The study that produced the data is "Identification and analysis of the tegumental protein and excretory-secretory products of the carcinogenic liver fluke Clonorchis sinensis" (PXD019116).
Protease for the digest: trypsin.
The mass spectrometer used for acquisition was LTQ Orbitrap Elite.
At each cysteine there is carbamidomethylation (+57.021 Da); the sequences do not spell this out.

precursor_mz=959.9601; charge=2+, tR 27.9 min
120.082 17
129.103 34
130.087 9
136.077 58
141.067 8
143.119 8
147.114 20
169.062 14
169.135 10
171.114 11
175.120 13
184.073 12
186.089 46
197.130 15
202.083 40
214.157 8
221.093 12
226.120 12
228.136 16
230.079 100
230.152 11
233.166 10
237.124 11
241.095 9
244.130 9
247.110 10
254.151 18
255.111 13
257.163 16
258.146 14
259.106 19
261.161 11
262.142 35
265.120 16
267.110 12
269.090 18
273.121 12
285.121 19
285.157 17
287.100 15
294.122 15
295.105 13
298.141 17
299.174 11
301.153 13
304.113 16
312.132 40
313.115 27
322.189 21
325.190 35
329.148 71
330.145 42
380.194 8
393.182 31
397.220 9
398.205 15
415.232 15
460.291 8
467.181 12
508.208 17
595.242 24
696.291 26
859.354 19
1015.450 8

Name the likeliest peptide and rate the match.
ANSGIYGLGAGVYTSDMDK - 99%

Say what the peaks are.
129.103 y1-H2O; 130.087 y1-NH3; 136.077 imm. Y; 147.114 y1; 169.062 b2-NH3; 186.089 b2; 228.136 int GLG; 241.095 int NSG-H2O; 244.130 y2-H2O; 255.111 b3-H2O; 258.146 int SGI; 259.106 int NSG; 262.142 y2; 273.121 b3; 285.157 int GAGV; 299.174 int GLGA; 312.132 b4-H2O; 313.115 b4-NH3; 330.145 b4; 393.182 y3; 467.181 int YTSD; 508.208 y4; 595.242 y5; 696.291 y6; 859.354 y7; 1015.450 y9

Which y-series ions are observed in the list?
y1, y2, y3, y4, y5, y6, y7 and y9.